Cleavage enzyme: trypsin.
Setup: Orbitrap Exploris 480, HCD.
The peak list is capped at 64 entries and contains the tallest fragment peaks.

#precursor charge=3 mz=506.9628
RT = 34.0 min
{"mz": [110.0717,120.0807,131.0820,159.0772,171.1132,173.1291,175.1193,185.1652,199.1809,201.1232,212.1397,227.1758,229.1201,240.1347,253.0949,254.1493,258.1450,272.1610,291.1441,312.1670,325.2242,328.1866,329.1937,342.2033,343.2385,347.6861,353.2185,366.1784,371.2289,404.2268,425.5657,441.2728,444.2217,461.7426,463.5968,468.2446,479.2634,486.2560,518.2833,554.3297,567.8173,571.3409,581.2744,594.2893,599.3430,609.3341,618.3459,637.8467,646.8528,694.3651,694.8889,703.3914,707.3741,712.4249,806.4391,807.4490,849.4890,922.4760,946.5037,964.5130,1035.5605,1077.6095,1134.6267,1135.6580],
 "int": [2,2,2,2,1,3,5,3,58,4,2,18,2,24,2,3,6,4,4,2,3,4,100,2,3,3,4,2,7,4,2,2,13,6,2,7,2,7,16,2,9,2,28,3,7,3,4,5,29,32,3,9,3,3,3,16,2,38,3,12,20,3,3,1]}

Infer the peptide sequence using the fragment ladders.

The precursor ion at m/z 506.9628 carries charge 3+, so its neutral mass is 1517.867 Da.

The y series is read from the C-terminus and starts from water plus a proton (19.018):
y1 175.1193: +156.1015 = R
y3 329.1937: +154.0744 = a gap that fits G + P (order open)
y4 444.2217: +115.0280 = D
y5 581.2744: +137.0527 = H
y6 694.3651: +113.0907 = L/I
y7 807.4490: +113.0839 = L/I
y8 922.4760: +115.0270 = D
y9 1035.5605: +113.0845 = L/I
y10 1134.6267: +99.0662 = V
From the last y ion to the intact peptide (MH+): 384.25 = residues not identified by this step

b fragments, read from the N-terminus, starting with one proton (1.007):
b2 227.1758: +226.1685 = tentatively L/I + L/I
b(n) 712.4249: +485.2491 = residues not identified by this step

From b 227.1758, y 1134.6267 and the neutral mass: 158.08 = a gap that fits A + S, or G + T (order open)

Putting the steps together: [226.1685 Da][158.08 Da]VLDLLHD[154.0744 Da]R. This is not a full sequence. Mass does not tell L from I, so L stands for either.

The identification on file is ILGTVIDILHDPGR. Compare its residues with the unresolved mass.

Gap 226.1685 -> IL (226.168)
Gap 158.08 -> GT (158.069)
Gap 154.0744 -> PG (154.074)
Total: 1517.857 Da calculated, 1517.867 Da from the precursor.

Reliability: very strong
Peaks accounted for:
* 110.0717 = imm. H
* 131.0820 = internal-GT-CO
* 159.0772 = internal-GT
* 171.1132 = internal-LG
* 173.1291 = internal-TV-CO
* 175.1193 = y1
* 199.1809 = a2
* 201.1232 = internal-TV
* 227.1758 = b2
* 229.1201 = internal-ID
* 240.1347 = internal-GTV-H2O
* 253.0949 = internal-HD
* 254.1493 = internal-LGT-H2O
* 258.1450 = internal-GTV
* 272.1610 = internal-LGT
* 291.1441 = y5 2+
* 312.1670 = y3-NH3
* 328.1866 = internal-VID
* 329.1937 = y3
* 342.2033 = internal-IDI
* 347.6861 = y6 2+
* 366.1784 = internal-LHD
* 371.2289 = internal-LGTV
* 404.2268 = y7 2+
* 441.2728 = internal-VIDI
* 444.2217 = y4
* 461.7426 = y8 2+
* 479.2634 = internal-DILH
* 518.2833 = y9 2+
* 567.8173 = y10 2+
* 581.2744 = y5
* 609.3341 = y11-H2O 2+
* 618.3459 = y11 2+
* 637.8467 = y12-H2O 2+
* 646.8528 = y12 2+
* 694.3651 = y6
* 703.3914 = y13 2+
* 712.4249 = b7
* 807.4490 = y7
* 922.4760 = y8
* 1035.5605 = y9
* 1134.6267 = y10